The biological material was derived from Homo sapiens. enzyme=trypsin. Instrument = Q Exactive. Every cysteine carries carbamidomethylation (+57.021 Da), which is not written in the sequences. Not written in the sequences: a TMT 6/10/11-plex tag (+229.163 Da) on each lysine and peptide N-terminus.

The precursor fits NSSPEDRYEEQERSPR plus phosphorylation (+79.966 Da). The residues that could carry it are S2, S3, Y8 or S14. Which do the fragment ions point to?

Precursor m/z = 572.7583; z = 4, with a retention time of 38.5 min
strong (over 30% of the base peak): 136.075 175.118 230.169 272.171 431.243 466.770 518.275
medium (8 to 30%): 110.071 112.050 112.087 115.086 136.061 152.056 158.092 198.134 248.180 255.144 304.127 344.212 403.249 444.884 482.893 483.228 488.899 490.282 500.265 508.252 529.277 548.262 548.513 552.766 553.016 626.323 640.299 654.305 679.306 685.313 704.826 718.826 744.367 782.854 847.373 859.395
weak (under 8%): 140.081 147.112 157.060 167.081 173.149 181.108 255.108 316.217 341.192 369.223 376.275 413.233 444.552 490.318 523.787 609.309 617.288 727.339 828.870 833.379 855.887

Answer: S14 (NSSPEDRYEEQERS(ph)PR). Evidence: b9²⁺ at 654.305, b10²⁺ at 718.826 and b11²⁺ at 782.854. Fits S14. Does not fit Y8. b3 at 518.275, b10²⁺ at 718.826 and b5 at 744.367 can be matched with the modification on S14, but not with it on S3. Ion evidence (b2 at 431.243, b3 at 518.275 and b10²⁺ at 718.826) fits S14, not S2.

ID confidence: confident
Annotated peaks: {"112.087": "imm(R-NH3)", "136.075": "imm(Y)", "158.092": "y1-NH3", "175.118": "y1", "230.169": "tag ion", "255.144": "y2-NH3", "272.171": "y2", "316.217": "a1", "341.192": "y3-H3PO4", "344.212": "b1", "403.249": "a2", "413.233": "b2-H2O", "431.243": "b2", "490.282": "a3", "500.265": "b3-H2O", "508.252": "b7²⁺", "518.275": "b3", "548.262": "precursor-H3PO4⁴⁺", "548.513": "precursor-H3PO4⁴⁺ isotope", "617.288": "b13³⁺", "654.305": "b9²⁺", "718.826": "b10²⁺", "727.339": "b5-NH3", "744.367": "b5", "782.854": "b11²⁺", "847.373": "b12²⁺", "859.395": "b6"}